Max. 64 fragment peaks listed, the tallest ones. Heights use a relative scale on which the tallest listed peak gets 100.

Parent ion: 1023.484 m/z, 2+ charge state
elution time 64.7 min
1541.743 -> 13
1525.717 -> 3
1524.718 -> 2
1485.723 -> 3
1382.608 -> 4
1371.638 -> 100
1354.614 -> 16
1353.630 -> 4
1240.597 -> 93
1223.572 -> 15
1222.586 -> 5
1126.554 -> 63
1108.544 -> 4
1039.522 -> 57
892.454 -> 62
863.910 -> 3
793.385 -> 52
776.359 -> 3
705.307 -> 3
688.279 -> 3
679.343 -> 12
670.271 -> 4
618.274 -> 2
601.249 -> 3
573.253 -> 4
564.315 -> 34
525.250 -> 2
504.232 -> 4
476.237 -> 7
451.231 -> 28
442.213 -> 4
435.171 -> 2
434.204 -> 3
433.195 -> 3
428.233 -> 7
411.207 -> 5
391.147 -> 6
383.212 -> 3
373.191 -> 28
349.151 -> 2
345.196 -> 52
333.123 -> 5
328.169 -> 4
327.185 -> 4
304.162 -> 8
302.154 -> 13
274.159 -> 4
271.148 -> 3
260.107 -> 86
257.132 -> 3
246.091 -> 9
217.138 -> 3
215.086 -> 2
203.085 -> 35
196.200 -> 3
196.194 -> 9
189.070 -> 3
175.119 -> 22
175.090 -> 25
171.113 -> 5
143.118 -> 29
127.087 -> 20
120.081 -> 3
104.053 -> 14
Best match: SSKAMGIMNSFVNDIFER (confidence 90%)
Chemical formula: C88H140N24O28S2
Matched intensity: 83%
Precursor neutral mass: 2044.953 Da
What each peak is: 104.053 = Imm-M; 120.081 = Imm-F; 143.118 = GI-CO internal; 171.113 = GI internal; 175.090 = AM-CO internal; 175.119 = y1; 189.070 = MG internal; 203.085 = AM internal; 246.091 = MN internal; 260.107 = AMG internal; 302.154 = MGI internal; 304.162 = y2; 333.123 = MNS internal; 349.151 = NSF internal; 373.191 = AMGI internal; 433.195 = MGIM internal; 434.204 = y3-NH3; 451.231 = y3; 504.232 = b10++; 564.315 = y4; 679.343 = y5; 776.359 = y6-NH3; 793.385 = y6; 892.454 = y7; 1039.522 = y8; 1108.544 = y9-H2O; 1126.554 = y9; 1222.586 = y10-H2O; 1223.572 = y10-NH3; 1240.597 = y10; 1353.630 = y11-H2O; 1354.614 = y11-NH3; 1371.638 = y11; 1524.718 = y13-NH3; 1525.717 = y13-NH3 isotope; 1541.743 = y13

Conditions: Sample source (organism): Homo sapiens. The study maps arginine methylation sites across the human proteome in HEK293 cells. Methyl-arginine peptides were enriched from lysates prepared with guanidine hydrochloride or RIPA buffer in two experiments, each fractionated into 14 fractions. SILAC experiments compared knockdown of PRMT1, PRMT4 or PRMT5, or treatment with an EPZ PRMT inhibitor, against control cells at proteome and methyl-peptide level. Fragmented using HCD.